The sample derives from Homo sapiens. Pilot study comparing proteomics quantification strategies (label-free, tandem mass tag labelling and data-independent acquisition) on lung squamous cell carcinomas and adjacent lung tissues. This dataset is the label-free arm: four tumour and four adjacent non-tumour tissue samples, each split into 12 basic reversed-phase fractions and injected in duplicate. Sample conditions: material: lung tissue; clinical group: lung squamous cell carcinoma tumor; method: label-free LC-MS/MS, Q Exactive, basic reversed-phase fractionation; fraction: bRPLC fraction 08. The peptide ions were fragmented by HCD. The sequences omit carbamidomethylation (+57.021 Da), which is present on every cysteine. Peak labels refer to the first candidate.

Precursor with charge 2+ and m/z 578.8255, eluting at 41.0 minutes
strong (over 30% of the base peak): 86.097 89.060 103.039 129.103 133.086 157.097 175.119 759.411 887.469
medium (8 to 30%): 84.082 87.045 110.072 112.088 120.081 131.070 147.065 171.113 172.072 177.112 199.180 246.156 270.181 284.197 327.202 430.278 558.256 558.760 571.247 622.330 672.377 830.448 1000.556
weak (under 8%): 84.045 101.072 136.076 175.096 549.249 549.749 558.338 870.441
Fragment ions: 175.119 (y1), 246.156 (y2), 430.278 (y4), 558.338 (y5), 672.377 (y6), 759.411 (y7), 830.448 (y8), 887.469 (y9), 1000.556 (y10), 157.097 (b1), 270.181 (b2), 327.202 (b3), 870.441 (y9-NH3), 129.103 (a1), 171.113 (internal-LG), 84.045 (immonium Q-NH3), 86.097 (immonium L/I), 101.072 (immonium Q), 112.088 (immonium R-NH3)
Best hit: [+43.0058]-LLGASNQALAR (0.99)
Precursor error: +0.4 ppm
Share of listed intensity explained: 56%
Bonds covered: 9 of 10
Taxon: Homo sapiens
Neutral mass: 1155.636 Da